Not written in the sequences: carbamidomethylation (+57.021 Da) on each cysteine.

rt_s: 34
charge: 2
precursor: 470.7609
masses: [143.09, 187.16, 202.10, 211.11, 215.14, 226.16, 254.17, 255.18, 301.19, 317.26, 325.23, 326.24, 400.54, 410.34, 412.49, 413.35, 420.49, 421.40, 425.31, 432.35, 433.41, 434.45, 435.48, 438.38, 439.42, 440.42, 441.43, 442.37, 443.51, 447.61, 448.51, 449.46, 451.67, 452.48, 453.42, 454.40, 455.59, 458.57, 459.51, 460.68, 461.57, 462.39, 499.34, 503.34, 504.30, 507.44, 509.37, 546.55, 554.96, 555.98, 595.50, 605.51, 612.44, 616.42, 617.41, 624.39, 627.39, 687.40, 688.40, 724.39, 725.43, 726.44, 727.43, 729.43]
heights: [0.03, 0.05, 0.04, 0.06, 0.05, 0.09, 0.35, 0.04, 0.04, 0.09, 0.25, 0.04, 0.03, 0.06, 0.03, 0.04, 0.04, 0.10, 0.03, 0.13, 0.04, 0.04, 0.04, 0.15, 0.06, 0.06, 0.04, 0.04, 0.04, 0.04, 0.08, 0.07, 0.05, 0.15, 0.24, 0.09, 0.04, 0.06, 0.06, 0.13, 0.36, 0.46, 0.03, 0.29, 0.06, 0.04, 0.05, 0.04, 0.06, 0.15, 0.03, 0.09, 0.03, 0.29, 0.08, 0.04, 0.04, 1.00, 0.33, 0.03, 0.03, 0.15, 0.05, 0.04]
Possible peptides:
* [+26.0157]-VQALADAAR | favoured, 80%
Neutral mass: 939.507 Da
Assigned peaks: {"687.40": "y7", "461.57": "parent-H2O²⁺", "254.17": "b2", "688.40": "y7 M+1", "616.42": "y6", "503.34": "y5", "325.23": "b3", "438.38": "b4", "432.35": "y4", "421.40": "b4-NH3", "226.16": "a2", "317.26": "y3", "617.41": "y6 M+1", "504.30": "y5 M+1", "439.42": "b4 M+1", "410.34": "a4", "509.37": "b5", "433.41": "y4 M+1", "624.39": "b6"}

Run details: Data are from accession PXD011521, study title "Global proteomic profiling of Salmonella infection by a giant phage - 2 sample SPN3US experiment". Protease: trypsin. Mass spectrometer: LTQ Orbitrap Velos. Fragment masses are of low resolution, good to about 0.5 m/z.